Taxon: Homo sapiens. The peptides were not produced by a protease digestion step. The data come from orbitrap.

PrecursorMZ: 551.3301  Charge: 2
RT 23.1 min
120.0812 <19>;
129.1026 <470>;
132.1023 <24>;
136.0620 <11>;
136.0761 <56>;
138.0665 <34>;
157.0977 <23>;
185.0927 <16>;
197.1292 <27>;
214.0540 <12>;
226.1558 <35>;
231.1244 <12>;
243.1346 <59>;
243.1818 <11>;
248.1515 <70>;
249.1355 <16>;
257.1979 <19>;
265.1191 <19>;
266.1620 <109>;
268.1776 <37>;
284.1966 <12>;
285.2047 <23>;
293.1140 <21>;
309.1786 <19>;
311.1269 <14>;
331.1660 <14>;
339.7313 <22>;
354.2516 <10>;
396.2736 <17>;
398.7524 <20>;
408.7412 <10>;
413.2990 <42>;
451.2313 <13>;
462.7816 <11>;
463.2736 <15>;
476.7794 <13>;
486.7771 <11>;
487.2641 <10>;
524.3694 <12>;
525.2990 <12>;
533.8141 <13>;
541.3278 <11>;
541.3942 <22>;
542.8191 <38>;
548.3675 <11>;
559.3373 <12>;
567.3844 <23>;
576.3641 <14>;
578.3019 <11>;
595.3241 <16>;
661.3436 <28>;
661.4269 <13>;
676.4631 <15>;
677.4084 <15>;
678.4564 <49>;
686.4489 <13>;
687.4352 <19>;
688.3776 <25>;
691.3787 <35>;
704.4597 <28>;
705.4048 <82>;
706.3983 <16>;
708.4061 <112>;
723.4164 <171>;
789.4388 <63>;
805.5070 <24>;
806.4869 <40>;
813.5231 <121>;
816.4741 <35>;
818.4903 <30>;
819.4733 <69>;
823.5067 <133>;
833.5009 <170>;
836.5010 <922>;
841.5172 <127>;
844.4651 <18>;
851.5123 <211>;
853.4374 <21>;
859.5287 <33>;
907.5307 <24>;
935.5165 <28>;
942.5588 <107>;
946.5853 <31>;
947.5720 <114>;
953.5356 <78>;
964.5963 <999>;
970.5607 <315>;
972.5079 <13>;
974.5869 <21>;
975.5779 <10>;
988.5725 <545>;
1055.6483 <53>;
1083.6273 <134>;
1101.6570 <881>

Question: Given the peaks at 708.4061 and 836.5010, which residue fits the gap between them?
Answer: The residue matching the gap of 128.0949 is lysine (K), residue mass 128.0950.

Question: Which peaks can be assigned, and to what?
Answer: 132.1023 -> y1 | 136.0761 -> immonium Y | 243.1346 -> y2-18 | 248.1515 -> b2-18 | 249.1355 -> b2-17 | 257.1979 -> KK internal | 265.1191 -> YE-28 internal | 266.1620 -> b2 | 285.2047 -> KR internal | 293.1140 -> YE internal | 339.7313 -> b5^2+ | 413.2990 -> KKR internal | 476.7794 -> b7-18^2+ | 541.3942 -> KKRK internal | 542.8191 -> p-17^2+ | 576.3641 -> KRKY internal | 661.4269 -> b5-17 | 678.4564 -> b5 | 691.3787 -> y5-17 | 708.4061 -> y5 | 813.5231 -> a6 | 818.4903 -> y6-18 | 819.4733 -> y6-17 | 823.5067 -> b6-18 | 836.5010 -> y6 | 841.5172 -> b6 | 946.5853 -> y7-18 | 947.5720 -> y7-17 | 953.5356 -> b7-17 | 964.5963 -> y7 | 970.5607 -> b7 | 1101.6570 -> p

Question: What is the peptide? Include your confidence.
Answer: HKKRKYEL
Certainty: firm, 99%